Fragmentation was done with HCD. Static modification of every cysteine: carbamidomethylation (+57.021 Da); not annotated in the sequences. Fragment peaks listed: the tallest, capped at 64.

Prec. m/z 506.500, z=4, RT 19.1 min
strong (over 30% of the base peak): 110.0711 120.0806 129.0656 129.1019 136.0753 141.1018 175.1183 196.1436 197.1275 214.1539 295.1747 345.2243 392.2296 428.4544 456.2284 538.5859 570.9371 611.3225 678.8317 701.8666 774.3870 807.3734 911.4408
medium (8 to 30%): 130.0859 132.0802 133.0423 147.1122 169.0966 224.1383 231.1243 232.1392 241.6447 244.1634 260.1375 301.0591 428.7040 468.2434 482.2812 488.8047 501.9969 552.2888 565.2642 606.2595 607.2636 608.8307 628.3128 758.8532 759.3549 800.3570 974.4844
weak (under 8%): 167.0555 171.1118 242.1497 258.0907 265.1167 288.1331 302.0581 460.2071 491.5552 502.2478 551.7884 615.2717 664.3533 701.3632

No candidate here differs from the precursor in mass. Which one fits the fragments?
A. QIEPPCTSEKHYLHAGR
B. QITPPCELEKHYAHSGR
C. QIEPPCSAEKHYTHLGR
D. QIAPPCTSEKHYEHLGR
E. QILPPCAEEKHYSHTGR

Selected: D, QIAPPCTSEKHYEHLGR. How many b and y ions does each candidate match? 4 for A, 4 for B, 7 for C, 16 for D and 3 for E.

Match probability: 99%
Assigned peaks: 175.1183 -> y1, 232.1392 -> y2, 345.2243 -> y3, 482.2812 -> y4, 241.6447 -> y4^2, 611.3225 -> y5, 774.3870 -> y6, 911.4408 -> y7, 456.2284 -> y7^2, 628.3128 -> y10^2, 678.8317 -> y11^2, 758.8532 -> y12^2, 807.3734 -> y13^2, 538.5859 -> y13^3, 570.9371 -> y14^3, 428.4544 -> y14^4, 242.1497 -> b2, 224.1383 -> b2-18, 295.1747 -> b3-18, 392.2296 -> b4-18, 214.1539 -> a2, 501.9969 -> prec-18^4, 502.2478 -> prec-17^4, 141.1018 -> internal AP-28, 169.0966 -> internal AP, 171.1118 -> internal LG, 258.0907 -> internal PC, 110.0711 -> immonium H, 133.0423 -> immonium C(cam), 136.0753 -> immonium Y, 428.7040 -> y14^4 isotope, 759.3549 -> y12^2 isotope